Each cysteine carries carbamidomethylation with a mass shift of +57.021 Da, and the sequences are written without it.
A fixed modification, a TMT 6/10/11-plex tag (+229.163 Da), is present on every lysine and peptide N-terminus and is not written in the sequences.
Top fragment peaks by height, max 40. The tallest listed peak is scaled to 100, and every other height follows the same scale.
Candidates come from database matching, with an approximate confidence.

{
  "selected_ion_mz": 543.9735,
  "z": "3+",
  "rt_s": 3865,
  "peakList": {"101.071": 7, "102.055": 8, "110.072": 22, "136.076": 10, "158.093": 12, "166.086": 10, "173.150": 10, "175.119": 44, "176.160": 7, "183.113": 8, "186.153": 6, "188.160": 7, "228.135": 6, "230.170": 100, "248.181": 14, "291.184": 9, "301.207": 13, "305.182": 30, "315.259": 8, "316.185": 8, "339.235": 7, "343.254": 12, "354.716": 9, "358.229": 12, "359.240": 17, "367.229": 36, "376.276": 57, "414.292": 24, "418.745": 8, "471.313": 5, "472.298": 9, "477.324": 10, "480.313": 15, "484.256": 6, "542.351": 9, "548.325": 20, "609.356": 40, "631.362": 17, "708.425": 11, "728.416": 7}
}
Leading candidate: HLEVQVM[Oxidation]GDK
Match confidence: firm
Elemental formula: C65[13C]8H122N16[15N]2O21S
Backbone bonds with an ion: 7 of 9
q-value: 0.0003
Taxon: Emiliania huxleyi
Measured neutral mass: 1628.899 Da
Order taken from the database: V6-M7, G8-D9
Fragment matches:
mz,ion
101.071,imm(Q)
102.055,imm(E)
110.072,imm(H)
230.170,tag ion
305.182,b3++
339.235,a1
354.716,b4++
367.229,b1
376.276,y1
418.745,b5++
480.313,b2
548.325,y3
609.356,b3
631.362,y4-CH4SO
708.425,b4

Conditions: Source species: Emiliania huxleyi. Proteins were subjected to digestion with trypsin. These are HCD spectra acquired on Q Exactive HF.